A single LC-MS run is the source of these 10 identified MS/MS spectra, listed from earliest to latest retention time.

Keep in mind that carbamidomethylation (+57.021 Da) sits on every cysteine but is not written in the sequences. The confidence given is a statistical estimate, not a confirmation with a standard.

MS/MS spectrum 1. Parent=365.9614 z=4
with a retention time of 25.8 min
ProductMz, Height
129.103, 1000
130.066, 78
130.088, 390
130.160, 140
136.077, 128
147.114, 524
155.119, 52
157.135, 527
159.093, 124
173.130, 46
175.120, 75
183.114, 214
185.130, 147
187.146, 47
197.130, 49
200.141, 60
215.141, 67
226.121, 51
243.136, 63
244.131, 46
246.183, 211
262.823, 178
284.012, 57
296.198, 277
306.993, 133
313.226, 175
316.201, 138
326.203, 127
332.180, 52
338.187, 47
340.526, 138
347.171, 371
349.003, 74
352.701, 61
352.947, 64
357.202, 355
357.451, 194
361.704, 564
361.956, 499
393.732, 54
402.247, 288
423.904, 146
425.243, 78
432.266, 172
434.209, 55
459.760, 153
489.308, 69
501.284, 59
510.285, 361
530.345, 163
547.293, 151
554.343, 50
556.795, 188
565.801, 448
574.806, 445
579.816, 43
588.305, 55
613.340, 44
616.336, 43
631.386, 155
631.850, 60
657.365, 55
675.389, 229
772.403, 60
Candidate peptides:
* KALETDKKDWVK 99%
Modified residues: none
Residues whose order the peaks leave open: K1-A2
Ions assigned: 129.103 y1-H2O, 130.088 y1-NH3, 147.114 y1, 157.135 int AL-CO, 159.093 immonium W, 183.114 b2-NH3, 185.130 int AL, 200.141 b2, 215.141 int LE-CO, 243.136 int LE, 244.131 int DK, 246.183 y2, 296.198 b3-NH3, 313.226 b3, 340.526 y8³⁺, 361.704 precursor-NH3⁴⁺, 361.956 precursor-NH3⁴⁺ isotope, 393.732 y6-NH3²⁺, 402.247 y6²⁺, 425.243 b4-NH3, 432.266 y3, 459.760 y7²⁺, 501.284 y8-H2O²⁺, 510.285 y8²⁺, 547.293 y4, 565.801 y9-H2O²⁺, 574.806 y9²⁺, 675.389 y5

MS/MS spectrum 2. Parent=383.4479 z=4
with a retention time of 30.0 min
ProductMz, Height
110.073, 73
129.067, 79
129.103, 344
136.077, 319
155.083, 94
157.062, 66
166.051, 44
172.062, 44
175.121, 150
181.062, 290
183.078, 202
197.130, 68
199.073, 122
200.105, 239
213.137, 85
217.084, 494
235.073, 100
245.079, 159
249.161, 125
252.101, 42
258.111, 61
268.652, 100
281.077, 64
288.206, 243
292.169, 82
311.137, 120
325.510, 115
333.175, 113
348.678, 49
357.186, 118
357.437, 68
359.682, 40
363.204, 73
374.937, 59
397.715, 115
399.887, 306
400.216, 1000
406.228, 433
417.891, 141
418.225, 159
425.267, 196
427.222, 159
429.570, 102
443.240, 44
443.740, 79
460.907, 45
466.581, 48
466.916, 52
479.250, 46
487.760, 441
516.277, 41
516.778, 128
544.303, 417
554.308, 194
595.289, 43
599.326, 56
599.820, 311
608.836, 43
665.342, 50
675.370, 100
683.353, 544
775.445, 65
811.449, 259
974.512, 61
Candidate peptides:
* DEAQLYKEEHLR 99%
Modified residues: none
Residues whose order the peaks leave open: D1-E2, A3-Q4
Ions assigned: 110.073 immonium H, 136.077 immonium Y, 175.121 y1, 200.105 int AQ, 213.137 y3²⁺, 217.084 a2, 245.079 b2, 268.652 y4-H2O²⁺, 288.206 y2, 292.169 int YK, 325.510 y7³⁺, 333.175 y5-H2O²⁺, 363.204 y8³⁺, 397.715 y6-NH3²⁺, 406.228 y6²⁺, 425.267 y3, 429.570 y10³⁺, 479.250 y7-NH3²⁺, 487.760 y7²⁺, 544.303 y8²⁺, 554.308 y4, 599.326 y9-H2O²⁺, 599.820 y9-NH3²⁺, 665.342 y5-H2O, 683.353 y5, 811.449 y6, 974.512 y7

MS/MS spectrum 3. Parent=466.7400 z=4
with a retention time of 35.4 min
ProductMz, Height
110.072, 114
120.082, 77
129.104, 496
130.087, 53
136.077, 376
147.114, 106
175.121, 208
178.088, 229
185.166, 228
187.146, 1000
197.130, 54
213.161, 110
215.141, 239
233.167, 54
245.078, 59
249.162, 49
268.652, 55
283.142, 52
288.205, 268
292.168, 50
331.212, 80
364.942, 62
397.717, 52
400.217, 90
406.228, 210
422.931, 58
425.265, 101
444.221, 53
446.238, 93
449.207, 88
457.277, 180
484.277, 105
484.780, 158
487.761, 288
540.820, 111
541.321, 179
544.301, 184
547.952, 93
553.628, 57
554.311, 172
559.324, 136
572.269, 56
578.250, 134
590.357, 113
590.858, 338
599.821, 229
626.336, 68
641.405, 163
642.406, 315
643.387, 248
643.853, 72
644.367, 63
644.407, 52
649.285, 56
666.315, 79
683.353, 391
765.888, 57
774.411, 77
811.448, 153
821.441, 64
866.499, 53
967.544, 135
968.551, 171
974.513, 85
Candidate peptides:
* (ac)-YKDEAQLYKEEHLR 99%
Modified residues: acetylation on the N-terminus
Residues whose order the peaks leave open: none
Ions assigned: 110.072 immonium H, 136.077 immonium Y, 175.121 y1, 178.088 a1, 268.652 y4-H2O²⁺, 288.205 y2, 397.717 y6-NH3²⁺, 406.228 y6²⁺, 425.265 y3, 449.207 b3, 487.761 y7²⁺, 544.301 y8²⁺, 553.628 y13³⁺, 554.311 y4, 578.250 b4, 599.821 y9-NH3²⁺, 643.853 y10²⁺, 649.285 b5, 683.353 y5, 765.888 y12²⁺, 811.448 y6, 974.513 y7

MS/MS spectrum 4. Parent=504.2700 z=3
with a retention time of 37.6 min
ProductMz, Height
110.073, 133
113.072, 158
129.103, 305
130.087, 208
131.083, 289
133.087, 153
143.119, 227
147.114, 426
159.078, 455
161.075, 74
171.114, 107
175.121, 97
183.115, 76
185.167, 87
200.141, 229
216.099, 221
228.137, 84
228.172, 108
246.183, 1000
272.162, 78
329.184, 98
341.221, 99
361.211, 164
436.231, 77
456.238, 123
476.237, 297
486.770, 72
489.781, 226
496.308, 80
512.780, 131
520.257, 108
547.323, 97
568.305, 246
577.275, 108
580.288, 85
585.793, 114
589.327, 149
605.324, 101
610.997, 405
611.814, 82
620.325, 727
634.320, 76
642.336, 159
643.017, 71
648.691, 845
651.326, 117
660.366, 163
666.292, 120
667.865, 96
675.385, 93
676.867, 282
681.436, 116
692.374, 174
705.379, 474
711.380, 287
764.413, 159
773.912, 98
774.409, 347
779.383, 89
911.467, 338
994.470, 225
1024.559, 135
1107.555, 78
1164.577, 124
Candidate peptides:
* TGLSQLHNALN(deam)DVK 99%
Modified residues: deamidation on N11
Residues whose order the peaks leave open: S4-Q5
Ions assigned: 110.073 immonium H, 129.103 y1-H2O, 130.087 y1-NH3, 131.083 a2, 143.119 int GL-CO, 147.114 y1, 159.078 b2, 171.114 int GL, 216.099 int SQ, 228.172 y2-H2O, 246.183 y2, 272.162 b3, 329.184 int LSQ, 361.211 y3, 436.231 int LHNA, 456.238 y8²⁺, 476.237 y4, 512.780 y9²⁺, 589.327 y5, 611.814 y11-NH3²⁺, 620.325 y11²⁺, 660.366 y6, 667.865 y12-H2O²⁺, 676.867 y12²⁺, 705.379 y13²⁺, 774.409 y7, 911.467 y8, 1024.559 y9

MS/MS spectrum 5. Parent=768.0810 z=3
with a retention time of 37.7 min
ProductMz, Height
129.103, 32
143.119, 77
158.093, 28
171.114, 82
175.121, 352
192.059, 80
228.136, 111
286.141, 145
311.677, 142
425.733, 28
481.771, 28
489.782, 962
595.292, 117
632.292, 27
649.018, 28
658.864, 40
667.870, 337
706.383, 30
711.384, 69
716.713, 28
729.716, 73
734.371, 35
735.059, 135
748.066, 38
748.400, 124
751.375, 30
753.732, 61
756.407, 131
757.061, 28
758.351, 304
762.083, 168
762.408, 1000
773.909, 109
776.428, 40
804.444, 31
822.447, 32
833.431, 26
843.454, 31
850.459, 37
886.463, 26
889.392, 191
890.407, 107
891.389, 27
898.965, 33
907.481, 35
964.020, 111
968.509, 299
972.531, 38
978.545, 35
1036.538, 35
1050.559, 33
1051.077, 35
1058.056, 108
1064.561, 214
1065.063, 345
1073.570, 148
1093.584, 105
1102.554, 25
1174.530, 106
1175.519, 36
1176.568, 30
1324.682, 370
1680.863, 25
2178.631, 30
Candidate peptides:
* VAGMLQRPDQLDKVEQYRR 99%
Modified residues: none
Residues whose order the peaks leave open: L5-R7, P8-D9, Q10-L11, Q16-R18
Ions assigned: 143.119 a2, 158.093 y1-NH3, 171.114 b2, 175.121 y1, 228.136 b3, 311.677 y4²⁺, 425.733 y6²⁺, 489.782 y7²⁺, 658.864 y10-H2O²⁺, 667.870 y10²⁺, 734.371 y5-NH3, 735.059 y18³⁺, 762.083 precursor-H2O³⁺, 762.408 precursor-NH3³⁺, 773.909 y12²⁺, 776.428 b14²⁺, 833.431 y6-NH3, 843.454 y13-NH3²⁺, 850.459 y6, 907.481 y14-NH3²⁺, 964.020 y15-NH3²⁺, 968.509 b9, 972.531 y15²⁺, 1058.056 y17-NH3²⁺, 1064.561 b18²⁺, 1065.063 b18²⁺ isotope, 1093.584 y8, 1324.682 b12

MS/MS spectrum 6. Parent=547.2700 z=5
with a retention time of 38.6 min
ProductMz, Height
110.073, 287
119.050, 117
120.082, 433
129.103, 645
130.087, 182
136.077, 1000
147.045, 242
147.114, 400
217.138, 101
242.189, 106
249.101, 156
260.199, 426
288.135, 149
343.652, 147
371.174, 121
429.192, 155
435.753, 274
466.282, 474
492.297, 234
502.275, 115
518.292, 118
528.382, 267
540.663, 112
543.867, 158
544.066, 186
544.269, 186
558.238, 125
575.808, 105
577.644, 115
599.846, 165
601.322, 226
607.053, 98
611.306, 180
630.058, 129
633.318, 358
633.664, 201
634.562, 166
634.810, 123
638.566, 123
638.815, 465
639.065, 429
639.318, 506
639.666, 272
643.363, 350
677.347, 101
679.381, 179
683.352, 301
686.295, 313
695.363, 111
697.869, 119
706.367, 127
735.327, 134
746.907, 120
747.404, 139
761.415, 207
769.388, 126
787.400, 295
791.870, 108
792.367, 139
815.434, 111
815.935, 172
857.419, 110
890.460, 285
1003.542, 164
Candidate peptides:
* YQHEQMNATHTQLFLEKDEEIK 99%
Modified residues: none
Residues whose order the peaks leave open: Y1-H3, M6-N7, T11-Q12
Ions assigned: 110.073 immonium H, 120.082 immonium F, 129.103 y1-H2O, 130.087 y1-NH3, 136.077 immonium Y, 147.114 y1, 242.189 y2-H2O, 260.199 y2, 343.652 b5²⁺, 429.192 b3, 502.275 y8²⁺, 518.292 y4, 543.867 precursor-NH3⁵⁺, 544.066 precursor-NH3⁵⁺ isotope, 544.269 precursor-NH3⁵⁺ 2nd isotope, 558.238 b4, 575.808 y9²⁺, 577.644 y14³⁺, 601.322 y15³⁺, 633.318 y5, 686.295 b5, 735.327 b12²⁺, 746.907 y12²⁺, 747.404 y12²⁺ isotope, 761.415 y6, 791.870 b13²⁺, 792.367 b13²⁺ isotope, 815.434 y13²⁺, 815.935 y13²⁺ isotope, 890.460 y7, 1003.542 y8

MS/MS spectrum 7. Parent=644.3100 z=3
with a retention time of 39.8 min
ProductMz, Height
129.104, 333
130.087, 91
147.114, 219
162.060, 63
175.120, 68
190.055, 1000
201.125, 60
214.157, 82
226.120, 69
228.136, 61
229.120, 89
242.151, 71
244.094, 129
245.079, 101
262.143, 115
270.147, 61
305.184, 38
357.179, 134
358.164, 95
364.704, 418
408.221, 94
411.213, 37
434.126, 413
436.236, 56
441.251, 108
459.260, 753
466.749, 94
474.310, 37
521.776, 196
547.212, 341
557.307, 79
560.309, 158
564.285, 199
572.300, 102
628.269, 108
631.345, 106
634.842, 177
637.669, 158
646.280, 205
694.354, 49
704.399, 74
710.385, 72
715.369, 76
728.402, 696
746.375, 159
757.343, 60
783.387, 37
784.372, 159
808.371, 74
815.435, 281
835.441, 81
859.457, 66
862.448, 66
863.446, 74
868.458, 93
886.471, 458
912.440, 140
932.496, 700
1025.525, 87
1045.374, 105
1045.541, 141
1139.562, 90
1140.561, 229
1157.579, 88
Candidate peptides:
* (ac)-M(ox)EDLVQDGVASPATPGTGK 99%
Modified residues: acetylation on the N-terminus and oxidation on M1
Residues whose order the peaks leave open: E2-D3, D7-V9, P15-G16, T17-G18
Ions assigned: 129.104 y1-H2O, 130.087 y1-NH3, 147.114 y1, 162.060 a1, 190.055 b1, 201.125 int DL-CO, 228.136 int VQ, 229.120 int DL, 244.094 int QD, 245.079 int ED, 270.147 int PAT, 305.184 y3, 357.179 int SPAT, 358.164 int EDL, 364.704 y8²⁺, 408.221 y9²⁺, 434.126 b3, 441.251 y5-H2O, 459.260 y5, 547.212 b4, 560.309 y6, 628.269 b5-H2O, 631.345 y7, 646.280 b5, 710.385 y8-H2O, 728.402 y8, 815.435 y9, 868.458 y10-H2O, 886.471 y10, 1140.561 y13-NH3, 1157.579 y13

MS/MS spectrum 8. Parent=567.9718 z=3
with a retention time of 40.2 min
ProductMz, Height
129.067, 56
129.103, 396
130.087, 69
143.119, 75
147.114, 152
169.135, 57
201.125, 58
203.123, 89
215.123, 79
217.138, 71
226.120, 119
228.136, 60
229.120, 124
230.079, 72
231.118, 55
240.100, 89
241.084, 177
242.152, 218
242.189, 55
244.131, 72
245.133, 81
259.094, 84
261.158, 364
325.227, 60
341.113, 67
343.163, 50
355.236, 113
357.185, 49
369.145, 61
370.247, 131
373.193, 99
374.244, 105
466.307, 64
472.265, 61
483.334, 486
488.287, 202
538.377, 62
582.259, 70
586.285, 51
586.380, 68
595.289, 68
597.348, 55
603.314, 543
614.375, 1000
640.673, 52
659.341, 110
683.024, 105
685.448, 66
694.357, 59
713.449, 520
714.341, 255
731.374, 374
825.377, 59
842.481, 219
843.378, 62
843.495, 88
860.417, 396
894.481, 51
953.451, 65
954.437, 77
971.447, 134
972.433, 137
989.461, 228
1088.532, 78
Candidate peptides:
* KLQLMVEEQDNLNK 99%
Modified residues: none
Residues whose order the peaks leave open: K1-L2
Ions assigned: 129.103 y1-H2O, 130.087 y1-NH3, 147.114 y1, 201.125 int VE-CO, 203.123 int MV-CO, 217.138 int LM-CO, 228.136 int NL, 229.120 int VE, 230.079 int DN, 231.118 int MV, 241.084 int EE-H2O, 242.152 int LQ, 242.189 b2, 244.131 y2-NH3, 245.133 int LM, 259.094 int EE, 261.158 y2, 343.163 int DNL, 355.236 int LQL, 357.185 y6-H2O²⁺, 370.247 b3, 373.193 int QLM, 374.244 y3, 466.307 b4-NH3, 472.265 int QLMV, 483.334 b4, 488.287 y4, 586.285 y5-NH3, 586.380 a5, 597.348 b5-NH3, 603.314 y5, 614.375 b5, 685.448 a6, 713.449 b6, 714.341 y6-NH3, 731.374 y6, 842.481 b7, 860.417 y7, 971.447 y8-H2O, 972.433 y8-NH3, 989.461 y8, 1088.532 y9

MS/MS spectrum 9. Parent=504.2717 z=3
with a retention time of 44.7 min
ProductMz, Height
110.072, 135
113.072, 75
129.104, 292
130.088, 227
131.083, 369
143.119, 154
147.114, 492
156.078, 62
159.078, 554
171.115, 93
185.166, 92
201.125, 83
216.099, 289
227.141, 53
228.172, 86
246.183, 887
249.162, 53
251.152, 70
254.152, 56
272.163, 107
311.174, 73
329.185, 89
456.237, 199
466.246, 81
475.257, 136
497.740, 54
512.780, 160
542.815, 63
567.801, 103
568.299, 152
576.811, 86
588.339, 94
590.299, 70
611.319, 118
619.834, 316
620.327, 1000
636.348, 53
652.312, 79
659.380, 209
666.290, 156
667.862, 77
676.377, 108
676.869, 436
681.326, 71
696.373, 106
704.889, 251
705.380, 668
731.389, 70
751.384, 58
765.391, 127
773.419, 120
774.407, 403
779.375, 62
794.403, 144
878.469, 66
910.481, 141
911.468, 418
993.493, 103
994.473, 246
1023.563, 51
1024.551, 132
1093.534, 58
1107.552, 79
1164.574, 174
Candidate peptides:
* TGLSQLHN(deam)ALNDVK 99%
Modified residues: deamidation on N8
Residues whose order the peaks leave open: N11-D12
Ions assigned: 110.072 immonium H, 129.104 y1-H2O, 130.088 y1-NH3, 131.083 a2, 143.119 int GL-CO, 147.114 y1, 159.078 b2, 171.115 int GL, 201.125 int LS, 216.099 int SQ, 228.172 y2-H2O, 246.183 y2, 251.152 int LH, 254.152 b3-H2O, 272.163 b3, 311.174 int LSQ-H2O, 329.185 int LSQ, 456.237 y8²⁺, 466.246 int SQLH, 475.257 y4, 512.780 y9²⁺, 567.801 y10-H2O²⁺, 568.299 y10-NH3²⁺, 576.811 y10²⁺, 588.339 y5, 611.319 y11-H2O²⁺, 620.327 y11²⁺, 659.380 y6, 667.862 y12-H2O²⁺, 676.869 y12²⁺, 696.373 y13-H2O²⁺, 705.380 y13²⁺, 774.407 y7, 911.468 y8, 1024.551 y9

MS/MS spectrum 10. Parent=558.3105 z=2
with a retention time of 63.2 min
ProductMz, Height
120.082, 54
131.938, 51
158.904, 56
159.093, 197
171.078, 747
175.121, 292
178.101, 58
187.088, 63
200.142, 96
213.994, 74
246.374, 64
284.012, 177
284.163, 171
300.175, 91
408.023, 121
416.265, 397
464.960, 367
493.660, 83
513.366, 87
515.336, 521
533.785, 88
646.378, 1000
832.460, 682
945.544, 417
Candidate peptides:
* (ac)-QLWMVLQR 99%
Modified residues: acetylation on the N-terminus
Residues whose order the peaks leave open: L6-Q7
Ions assigned: 159.093 immonium W, 171.078 b1, 175.121 y1, 284.163 b2, 300.175 int LW, 416.265 y3, 515.336 y4, 646.378 y5, 832.460 y6, 945.544 y7

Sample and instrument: The sample was prepared from Homo sapiens. The protease used was trypsin. Spectra were acquired by HCD fragmentation.